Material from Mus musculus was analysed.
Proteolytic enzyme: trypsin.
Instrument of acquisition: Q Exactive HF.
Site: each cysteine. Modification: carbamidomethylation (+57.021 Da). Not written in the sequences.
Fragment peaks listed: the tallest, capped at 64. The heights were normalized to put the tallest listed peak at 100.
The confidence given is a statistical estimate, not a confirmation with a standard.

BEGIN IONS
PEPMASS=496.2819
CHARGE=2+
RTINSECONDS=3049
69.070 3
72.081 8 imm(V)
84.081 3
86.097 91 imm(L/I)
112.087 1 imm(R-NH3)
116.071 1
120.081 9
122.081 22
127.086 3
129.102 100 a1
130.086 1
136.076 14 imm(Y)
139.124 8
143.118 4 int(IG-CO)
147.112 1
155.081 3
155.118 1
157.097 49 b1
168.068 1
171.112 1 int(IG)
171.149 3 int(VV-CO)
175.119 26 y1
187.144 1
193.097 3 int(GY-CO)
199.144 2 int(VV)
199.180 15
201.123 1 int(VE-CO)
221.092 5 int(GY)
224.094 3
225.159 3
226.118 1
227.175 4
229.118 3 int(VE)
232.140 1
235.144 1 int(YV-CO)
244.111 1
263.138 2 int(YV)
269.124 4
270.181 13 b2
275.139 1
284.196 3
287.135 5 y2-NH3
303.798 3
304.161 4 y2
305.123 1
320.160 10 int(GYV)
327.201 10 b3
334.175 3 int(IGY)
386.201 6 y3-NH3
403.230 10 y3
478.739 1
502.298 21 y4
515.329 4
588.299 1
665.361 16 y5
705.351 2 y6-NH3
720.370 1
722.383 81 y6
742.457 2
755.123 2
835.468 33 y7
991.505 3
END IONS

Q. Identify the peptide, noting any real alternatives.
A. (carb)-IIGYVVER
Confidence in the match: high

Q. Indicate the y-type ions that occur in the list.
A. y1, y2, y3, y4, y5, y6 and y7.

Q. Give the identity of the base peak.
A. m/z 129.102 is labelled a1, which refers to the first residue (I), charge 1+, minus CO.